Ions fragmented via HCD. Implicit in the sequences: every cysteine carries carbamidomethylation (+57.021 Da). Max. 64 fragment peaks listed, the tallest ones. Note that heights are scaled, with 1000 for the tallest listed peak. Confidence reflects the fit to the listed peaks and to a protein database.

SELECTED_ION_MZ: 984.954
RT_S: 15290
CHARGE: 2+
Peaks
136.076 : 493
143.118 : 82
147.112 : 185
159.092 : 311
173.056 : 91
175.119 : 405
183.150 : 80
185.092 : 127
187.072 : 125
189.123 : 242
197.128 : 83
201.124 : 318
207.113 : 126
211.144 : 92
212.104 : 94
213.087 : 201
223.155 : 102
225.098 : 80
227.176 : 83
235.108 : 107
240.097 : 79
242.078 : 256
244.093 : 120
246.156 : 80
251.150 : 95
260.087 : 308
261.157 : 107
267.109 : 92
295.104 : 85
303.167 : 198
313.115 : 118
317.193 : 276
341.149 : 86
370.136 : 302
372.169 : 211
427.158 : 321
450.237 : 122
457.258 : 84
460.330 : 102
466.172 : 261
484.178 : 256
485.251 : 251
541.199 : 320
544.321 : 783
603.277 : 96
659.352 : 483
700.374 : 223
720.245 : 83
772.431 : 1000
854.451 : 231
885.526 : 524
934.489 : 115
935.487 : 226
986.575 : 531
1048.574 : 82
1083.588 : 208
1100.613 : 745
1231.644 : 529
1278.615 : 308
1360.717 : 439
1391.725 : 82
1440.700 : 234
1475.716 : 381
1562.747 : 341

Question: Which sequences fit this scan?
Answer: DGSFSDEMNTILDNLAAR (near certain, 99%)

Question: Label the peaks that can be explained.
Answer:
* 772.43 = y7
* 544.32 = y5
* 1100.61 = y10
* 986.58 = y9
* 1231.64 = y11
* 885.53 = y8
* 659.35 = y6
* 175.12 = y1
* 1475.72 = y13
* 1562.75 = y14
* 260.09 = b3
* 317.19 = y3
* 242.08 = b3-H2O
* 1083.59 = y10-NH3
* 207.11 = internal-SF-CO
* 235.11 = internal-SF
* 173.06 = b2
* 720.25 = b7-H2O
* 227.18 = internal-IL
* 246.16 = y2

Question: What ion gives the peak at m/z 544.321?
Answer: At m/z 544.321: y5, corresponding to the last 5 residues (NLAAR), charge 1+.

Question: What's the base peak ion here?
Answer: The peak at m/z 772.431 comes from y7, that is, the last 7 residues (LDNLAAR), charge 1+.

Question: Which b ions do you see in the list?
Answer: b2 and b3.

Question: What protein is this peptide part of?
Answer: Pro-glucagon (GCG, P01275), residues 148 to 165.